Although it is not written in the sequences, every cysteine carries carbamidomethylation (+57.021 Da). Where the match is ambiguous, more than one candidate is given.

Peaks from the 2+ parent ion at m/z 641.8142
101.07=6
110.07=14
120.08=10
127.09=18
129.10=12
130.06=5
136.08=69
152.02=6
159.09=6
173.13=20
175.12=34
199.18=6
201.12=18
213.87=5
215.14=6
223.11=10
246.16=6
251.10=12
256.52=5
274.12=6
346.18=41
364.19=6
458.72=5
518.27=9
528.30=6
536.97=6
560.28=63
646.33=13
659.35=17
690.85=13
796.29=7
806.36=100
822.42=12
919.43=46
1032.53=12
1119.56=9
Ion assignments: 101.07 -> Imm-Q, 136.08 -> Imm-Y, 173.13 -> internal SL-CO, 175.12 -> y1, 201.12 -> internal SL, 223.11 -> a2, 251.10 -> b2, 274.12 -> internal LC, 346.18 -> b3-H2O, 364.19 -> b3, 518.27 -> y4, 560.28 -> y9++, 646.33 -> y5, 806.36 -> y6, 919.43 -> y7, 1032.53 -> y8, 1119.56 -> y9
ID: YSLLCQNTQR
Conf.: very strong, 99%
Mods: only the fixed ones | Chemical formula: C53H87N17O18S | Calculated monoisotopic mass: 1281.6136 Da | Cleavages seen: 7 of 9

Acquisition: Species: Pseudomonas aeruginosa BWHPSA046. Experimental condition: strain: PAO1; material: total cell lysate; extract: streptavidin enrichment of desthiobiotin-clicked proteins. The digesting enzyme was trypsin. Acquisition instrument: Q Exactive Plus. The software merged each recognised isotope cluster into one peak at charge 1.